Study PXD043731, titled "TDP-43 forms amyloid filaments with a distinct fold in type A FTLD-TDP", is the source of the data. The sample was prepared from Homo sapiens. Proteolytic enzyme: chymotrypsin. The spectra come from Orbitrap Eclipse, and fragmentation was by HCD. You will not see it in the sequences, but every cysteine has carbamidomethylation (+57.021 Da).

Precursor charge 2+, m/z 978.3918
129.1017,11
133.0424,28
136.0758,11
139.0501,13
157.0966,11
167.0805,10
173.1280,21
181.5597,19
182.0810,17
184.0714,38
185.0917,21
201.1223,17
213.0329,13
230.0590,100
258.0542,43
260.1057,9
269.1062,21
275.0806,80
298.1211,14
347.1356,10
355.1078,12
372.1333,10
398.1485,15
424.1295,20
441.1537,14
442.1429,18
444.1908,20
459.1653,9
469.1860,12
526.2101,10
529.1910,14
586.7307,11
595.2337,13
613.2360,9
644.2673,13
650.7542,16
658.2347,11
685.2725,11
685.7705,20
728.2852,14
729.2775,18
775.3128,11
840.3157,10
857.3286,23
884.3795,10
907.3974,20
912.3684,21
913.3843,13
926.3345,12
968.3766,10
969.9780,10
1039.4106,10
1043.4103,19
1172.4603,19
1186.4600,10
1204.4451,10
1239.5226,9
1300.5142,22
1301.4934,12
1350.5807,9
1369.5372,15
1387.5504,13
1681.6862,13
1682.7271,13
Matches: {"CNPSMQAEMHMEQSLY": 0.90}
Mods: only the fixed ones
Theoretical neutral mass: 1954.7682 Da
Precursor error: +0.4 ppm
Share of listed intensity explained: 33%
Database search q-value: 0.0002
Taxon: Homo sapiens
Labelled peaks:
129.1017,11 [n/a]
133.0424,28 [a1]
136.0758,11 [imm(Y)]
139.0501,13 [n/a]
157.0966,11 [n/a]
167.0805,10 [n/a]
173.1280,21 [n/a]
181.5597,19 [n/a]
182.0810,17 [y1]
184.0714,38 [n/a]
185.0917,21 [n/a]
201.1223,17 [n/a]
213.0329,13 [n/a]
230.0590,100 [n/a]
258.0542,43 [b2-NH3]
260.1057,9 [n/a]
269.1062,21 [n/a]
275.0806,80 [b2]
298.1211,14 [n/a]
347.1356,10 [int. SMQ]
355.1078,12 [b3-NH3]
372.1333,10 [b3]
398.1485,15 [int. EMH]
424.1295,20 [n/a]
441.1537,14 [b4-H2O]
442.1429,18 [b4-NH3]
444.1908,20 [int. PSMQ]
459.1653,9 [b4]
469.1860,12 [int. AEMH]
526.2101,10 [int. HMEQ]
529.1910,14 [int. EMHM]
586.7307,11 [n/a]
595.2337,13 [n/a]
613.2360,9 [n/a]
644.2673,13 [int. PSMQAE]
650.7542,16 [n/a]
658.2347,11 [n/a]
685.2725,11 [n/a]
685.7705,20 [n/a]
728.2852,14 [n/a]
729.2775,18 [n/a]
775.3128,11 [n/a]
840.3157,10 [n/a]
857.3286,23 [n/a]
884.3795,10 [n/a]
907.3974,20 [y7]
912.3684,21 [n/a]
913.3843,13 [n/a]
926.3345,12 [n/a]
968.3766,10 [n/a]
969.9780,10 [n/a]
1039.4106,10 [n/a]
1043.4103,19 [n/a]
1172.4603,19 [n/a]
1186.4600,10 [n/a]
1204.4451,10 [n/a]
1239.5226,9 [n/a]
1300.5142,22 [n/a]
1301.4934,12 [n/a]
1350.5807,9 [n/a]
1369.5372,15 [n/a]
1387.5504,13 [n/a]
1681.6862,13 [y14]
1682.7271,13 [n/a]